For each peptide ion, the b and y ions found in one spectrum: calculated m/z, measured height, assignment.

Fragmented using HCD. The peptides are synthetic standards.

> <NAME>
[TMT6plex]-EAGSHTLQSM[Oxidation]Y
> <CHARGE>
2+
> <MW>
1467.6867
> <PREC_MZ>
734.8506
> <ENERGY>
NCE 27
| m/z | rel_int | ion |
| :-: | :-: | :-: |
| 182.08 | 4 | y1 |
| 329.12 | 17 | y2 |
| 356.18 | 11 | b5^2 |
| 359.21 | 5 | b1 |
| 406.71 | 49 | b6^2 |
| 416.15 | 32 | y3 |
| 463.25 | 31 | b7^2 |
| 487.27 | 5 | b3 |
| 527.28 | 100 | b8^2 |
| 544.21 | 17 | y4 |
| 570.80 | 57 | b9^2 |
| 574.30 | 18 | b4 |
| 644.31 | 51 | b10^2 |
| 657.29 | 11 | y5 |
| 711.36 | 46 | b5 |
| 758.34 | 6 | y6 |
| 812.41 | 46 | b6 |
| 895.40 | 6 | y7 |
| 925.49 | 60 | b7 |
| 1053.55 | 62 | b8 |
| 1140.58 | 10 | b9 |
END

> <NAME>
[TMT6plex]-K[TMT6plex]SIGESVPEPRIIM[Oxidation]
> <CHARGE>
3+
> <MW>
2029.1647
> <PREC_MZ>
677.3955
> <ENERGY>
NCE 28
| m/z | rel_int | ion |
| :-: | :-: | :-: |
| 166.05 | 6 | y1 |
| 279.14 | 3 | y2 |
| 294.22 | 2 | b1^2 |
| 337.73 | 4 | b2^2 |
| 394.28 | 16 | b3^2 |
| 422.79 | 3 | b4^2 |
| 436.24 | 11 | y7^2 |
| 485.77 | 1 | y8^2 |
| 487.31 | 18 | b5^2 |
| 530.82 | 32 | b6^2 |
| 580.36 | 96 | b7^2 |
| 628.88 | 2 | b8^2 |
| 645.38 | 59 | y5 |
| 693.41 | 100 | b9^2 |
| 774.42 | 1 | y6 |
| 871.47 | 29 | y7 |
| 933.07 | 1 | b13^2 |
| 970.54 | 2 | y8 |
| 1057.57 | 3 | y9 |
| 1060.64 | 1 | b6 |
| 1159.71 | 4 | b7 |
| 1243.64 | 2 | y11 |
END

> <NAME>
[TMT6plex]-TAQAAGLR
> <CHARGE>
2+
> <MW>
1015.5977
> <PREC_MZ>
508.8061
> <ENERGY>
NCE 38
| m/z | rel_int | ion |
| :-: | :-: | :-: |
| 175.12 | 100 | y1 |
| 288.20 | 6 | y2 |
| 331.22 | 17 | b1 |
| 402.26 | 7 | b2 |
| 416.26 | 5 | y4 |
| 530.31 | 21 | b3 |
| 601.35 | 32 | b4 |
| 615.36 | 8 | y6 |
| 672.39 | 27 | b5 |
| 686.39 | 30 | y7 |
| 729.41 | 58 | b6 |
| 842.49 | 16 | b7 |
END

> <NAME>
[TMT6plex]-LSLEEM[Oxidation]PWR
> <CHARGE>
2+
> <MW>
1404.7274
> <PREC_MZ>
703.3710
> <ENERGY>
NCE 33
| m/z | rel_int | ion |
| :-: | :-: | :-: |
| 175.12 | 74 | y1 |
| 343.25 | 83 | b1 |
| 361.20 | 3 | y2 |
| 430.29 | 32 | b2 |
| 458.25 | 31 | y3 |
| 543.37 | 26 | b3 |
| 605.29 | 26 | y4 |
| 672.41 | 87 | b4 |
| 734.33 | 16 | y5 |
| 801.46 | 100 | b5 |
| 863.37 | 5 | y6 |
| 948.49 | 36 | b6 |
| 976.46 | 6 | y7 |
| 1045.54 | 3 | b7 |
| 1063.49 | 18 | y8 |
| 1231.62 | 6 | b8 |
END

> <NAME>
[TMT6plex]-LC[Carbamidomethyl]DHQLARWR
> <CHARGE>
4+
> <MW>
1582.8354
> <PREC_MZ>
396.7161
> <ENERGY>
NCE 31
| m/z | rel_int | ion |
| :-: | :-: | :-: |
| 175.12 | 30 | y1 |
| 294.67 | 8 | y4^2 |
| 322.85 | 34 | y7^3 |
| 343.25 | 30 | b1 |
| 351.21 | 38 | y5^2 |
| 361.20 | 27 | y2 |
| 378.19 | 16 | b4^2 |
| 408.56 | 4 | b8^3 |
| 414.54 | 8 | y9^3 |
| 415.24 | 100 | y6^2 |
| 442.22 | 22 | b5^2 |
| 470.58 | 5 | b9^3 |
| 483.77 | 40 | y7^2 |
| 498.76 | 4 | b6^2 |
| 503.28 | 18 | b2 |
| 541.29 | 8 | y8^2 |
| 618.31 | 71 | b3 |
| 621.30 | 14 | y9^2 |
| 755.37 | 9 | b4 |
END

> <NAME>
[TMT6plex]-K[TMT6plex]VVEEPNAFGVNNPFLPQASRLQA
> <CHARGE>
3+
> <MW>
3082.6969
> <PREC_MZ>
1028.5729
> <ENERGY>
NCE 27
| m/z | rel_int | ion |
| :-: | :-: | :-: |
| 393.29 | 2 | b3^2 |
| 435.74 | 5 | y8^2 |
| 457.81 | 4 | b4^2 |
| 487.30 | 3 | y4 |
| 492.29 | 2 | y9^2 |
| 522.33 | 12 | b5^2 |
| 570.86 | 2 | b6^2 |
| 574.33 | 7 | y5 |
| 587.43 | 2 | b1 |
| 614.35 | 10 | y11^2 |
| 627.88 | 10 | b7^2 |
| 645.37 | 6 | y6 |
| 663.40 | 31 | b8^2 |
| 671.37 | 1 | y12^2 |
| 686.50 | 2 | b2 |
| 728.39 | 1 | y13^2 |
| 736.93 | 23 | b9^2 |
| 765.44 | 36 | b10^2 |
| 773.43 | 3 | y7 |
| 785.56 | 3 | b3 |
| 806.43 | 3 | y15^2 |
| 814.97 | 27 | b11^2 |
| 870.48 | 100 | y8 |
| 872.00 | 28 | b12^2 |
| 914.61 | 3 | b4 |
| 929.02 | 38 | b13^2 |
| 977.54 | 3 | b14^2 |
| 983.56 | 13 | y9 |
| 1021.03 | 3 | y19^2 |
| 1043.65 | 14 | b5 |
| 1051.08 | 13 | b15^2 |
| 1107.62 | 13 | b16^2 |
| 1130.63 | 5 | y10 |
| 1227.68 | 29 | y11 |
| 1254.75 | 2 | b7 |
| 1325.78 | 5 | b8 |
| 1341.73 | 6 | y12 |
| 1455.77 | 7 | y13 |
| 1472.85 | 3 | b9 |
| 1529.87 | 1 | b10 |
| 1611.86 | 3 | y15 |
| 1628.94 | 2 | b11 |
| 1857.03 | 1 | b13 |
END

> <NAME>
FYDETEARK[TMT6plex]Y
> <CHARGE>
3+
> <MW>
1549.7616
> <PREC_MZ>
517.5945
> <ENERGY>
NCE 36
| m/z | rel_int | ion |
| :-: | :-: | :-: |
| 182.08 | 1 | y1 |
| 311.14 | 2 | b2 |
| 383.74 | 14 | y4^2 |
| 426.17 | 1 | b3 |
| 448.26 | 3 | y5^2 |
| 498.79 | 15 | y6^2 |
| 539.34 | 4 | y2 |
| 563.31 | 36 | y7^2 |
| 620.82 | 100 | y8^2 |
| 702.35 | 51 | y9^2 |
| 766.48 | 1 | y4 |
END

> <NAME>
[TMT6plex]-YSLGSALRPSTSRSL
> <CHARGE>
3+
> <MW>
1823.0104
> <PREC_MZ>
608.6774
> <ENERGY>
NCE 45
| m/z | rel_int | ion |
| :-: | :-: | :-: |
| 132.10 | 30 | y1 |
| 219.13 | 21 | y2 |
| 374.20 | 3 | y7^2 |
| 375.24 | 6 | y3 |
| 393.23 | 61 | b1 |
| 462.27 | 19 | y4 |
| 480.27 | 97 | b2 |
| 539.32 | 17 | b8^2 |
| 563.31 | 12 | y5 |
| 593.35 | 37 | b3 |
| 616.34 | 19 | y12^2 |
| 631.36 | 7 | b10^2 |
| 650.37 | 79 | b4 |
| 672.88 | 7 | y13^2 |
| 681.88 | 4 | b11^2 |
| 716.40 | 9 | y14^2 |
| 725.40 | 11 | b12^2 |
| 737.40 | 83 | b5 |
| 747.40 | 100 | y7 |
| 808.44 | 40 | b6 |
| 921.52 | 12 | b7 |
END